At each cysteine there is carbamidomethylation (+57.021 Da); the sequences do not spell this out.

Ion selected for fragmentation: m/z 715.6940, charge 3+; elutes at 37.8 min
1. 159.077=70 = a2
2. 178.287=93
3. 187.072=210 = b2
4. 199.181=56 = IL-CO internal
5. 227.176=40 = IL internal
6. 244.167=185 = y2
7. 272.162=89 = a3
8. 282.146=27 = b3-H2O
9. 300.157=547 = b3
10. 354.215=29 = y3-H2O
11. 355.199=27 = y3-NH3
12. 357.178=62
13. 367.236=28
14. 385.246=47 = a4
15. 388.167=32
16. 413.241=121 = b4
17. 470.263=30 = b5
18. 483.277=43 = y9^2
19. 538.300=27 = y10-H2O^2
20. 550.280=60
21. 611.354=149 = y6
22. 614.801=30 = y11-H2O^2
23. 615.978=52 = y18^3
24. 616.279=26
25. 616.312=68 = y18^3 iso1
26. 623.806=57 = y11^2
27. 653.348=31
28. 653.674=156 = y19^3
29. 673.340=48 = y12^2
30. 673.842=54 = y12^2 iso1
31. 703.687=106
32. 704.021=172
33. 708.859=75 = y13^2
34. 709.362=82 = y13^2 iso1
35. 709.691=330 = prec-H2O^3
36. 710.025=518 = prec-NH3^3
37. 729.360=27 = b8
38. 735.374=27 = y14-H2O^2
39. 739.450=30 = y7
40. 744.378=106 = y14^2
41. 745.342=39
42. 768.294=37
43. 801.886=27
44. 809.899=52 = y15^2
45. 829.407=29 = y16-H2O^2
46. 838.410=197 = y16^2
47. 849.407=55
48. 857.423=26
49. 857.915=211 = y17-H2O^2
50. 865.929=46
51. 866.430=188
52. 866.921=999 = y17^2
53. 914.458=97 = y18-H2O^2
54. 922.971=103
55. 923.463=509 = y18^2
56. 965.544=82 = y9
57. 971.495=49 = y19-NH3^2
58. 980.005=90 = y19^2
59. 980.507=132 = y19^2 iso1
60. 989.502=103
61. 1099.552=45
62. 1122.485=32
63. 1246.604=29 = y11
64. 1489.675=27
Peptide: GEILGGMAAVEQPEKPAAQPK and an aluminium ion in place of three protons (+23.958 Da), position not fixed by the fragments, probability 90%
Protein's organism: Escherichia coli
Measured neutral mass: 2144.060 Da

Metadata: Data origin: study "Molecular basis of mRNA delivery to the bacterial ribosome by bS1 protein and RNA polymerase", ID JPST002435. The biological source of the sample is Escherichia coli. Conditions of this sample: fraction: peptide SEC fraction 8. Proteins were cut into peptides with trypsin. The instrument was Orbitrap Fusion Lumos, and the fragmentation method was HCD.